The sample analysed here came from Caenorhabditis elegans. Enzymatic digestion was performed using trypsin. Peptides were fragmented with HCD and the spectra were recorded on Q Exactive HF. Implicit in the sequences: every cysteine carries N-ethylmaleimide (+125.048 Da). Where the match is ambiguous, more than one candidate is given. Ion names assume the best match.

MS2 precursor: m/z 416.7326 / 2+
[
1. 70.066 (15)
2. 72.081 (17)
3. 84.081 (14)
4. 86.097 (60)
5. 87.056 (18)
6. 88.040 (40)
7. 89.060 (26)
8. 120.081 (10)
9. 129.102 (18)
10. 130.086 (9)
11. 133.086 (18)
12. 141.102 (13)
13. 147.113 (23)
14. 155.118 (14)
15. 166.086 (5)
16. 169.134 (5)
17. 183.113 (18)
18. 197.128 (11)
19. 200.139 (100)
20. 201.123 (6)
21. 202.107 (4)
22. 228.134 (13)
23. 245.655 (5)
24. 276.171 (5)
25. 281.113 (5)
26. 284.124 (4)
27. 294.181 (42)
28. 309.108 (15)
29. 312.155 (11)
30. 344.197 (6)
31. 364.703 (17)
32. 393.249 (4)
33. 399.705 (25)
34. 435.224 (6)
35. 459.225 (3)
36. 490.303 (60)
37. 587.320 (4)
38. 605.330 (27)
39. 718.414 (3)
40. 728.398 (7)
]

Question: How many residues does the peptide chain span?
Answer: Its length is 7 residues.

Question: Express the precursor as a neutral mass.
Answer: A neutral mass of 831.451 Da follows from (m/z − 1.00728) × 2.

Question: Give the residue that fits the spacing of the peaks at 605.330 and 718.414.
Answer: Measured gap 113.084 versus residue mass 113.084: a match to leucine or isoleucine (L/I).

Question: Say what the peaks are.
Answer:
  147.11 y1 +K
  294.18 y2 +F
  393.25 y3 +V
  490.30 y4 +P
  245.66 y4++
  605.33 y5 +D
  718.41 y6 +I
  228.13 b2 +NI
  129.10 y1-H2O
  130.09 y1-NH3
  276.17 y2-H2O
  587.32 y5-H2O
  87.06 a1
  200.14 a2
  169.13 int(PV-CO)
  197.13 int(PV)
  312.16 int(DPV)
  344.20 int(PVF)
  459.23 int(DPVF)
  70.07 immonium P
  72.08 immonium V
  84.08 immonium K-NH3
  86.10 immonium L/I
  88.04 immonium D
  120.08 immonium F

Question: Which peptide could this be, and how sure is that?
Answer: NIDPVFK
Estimated confidence: 0.99

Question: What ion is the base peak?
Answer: The m/z 200.139 peak is a2, meaning the first 2 residues (NI), charge 1+, minus CO.

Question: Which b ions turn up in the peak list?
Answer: b2.